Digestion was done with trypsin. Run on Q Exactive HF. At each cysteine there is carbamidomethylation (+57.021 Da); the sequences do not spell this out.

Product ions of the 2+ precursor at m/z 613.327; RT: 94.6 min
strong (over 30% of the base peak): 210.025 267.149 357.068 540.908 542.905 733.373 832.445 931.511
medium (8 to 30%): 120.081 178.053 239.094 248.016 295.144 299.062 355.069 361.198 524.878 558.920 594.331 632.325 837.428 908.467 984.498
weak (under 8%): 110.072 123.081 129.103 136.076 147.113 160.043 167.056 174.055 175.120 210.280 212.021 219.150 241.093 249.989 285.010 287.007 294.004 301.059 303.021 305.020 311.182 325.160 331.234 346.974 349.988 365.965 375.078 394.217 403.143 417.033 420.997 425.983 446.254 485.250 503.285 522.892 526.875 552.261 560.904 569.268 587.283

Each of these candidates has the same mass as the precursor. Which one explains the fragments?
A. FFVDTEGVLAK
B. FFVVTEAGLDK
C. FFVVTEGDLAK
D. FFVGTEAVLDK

C, sequence FFVVTEGDLAK. Counting the matched b and y ions gives 6 for A, 9 for B, 11 for C and 5 for D.

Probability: 99%
Annotation:
y7 733.373
y8 832.445
y9 931.511
a2 267.149
b2 295.144
imm. F 120.081
b5 594.331
y6 632.325
y5 503.285
y1-H2O 129.103
y3 331.234
y4 446.254
b3 394.217
y1 147.113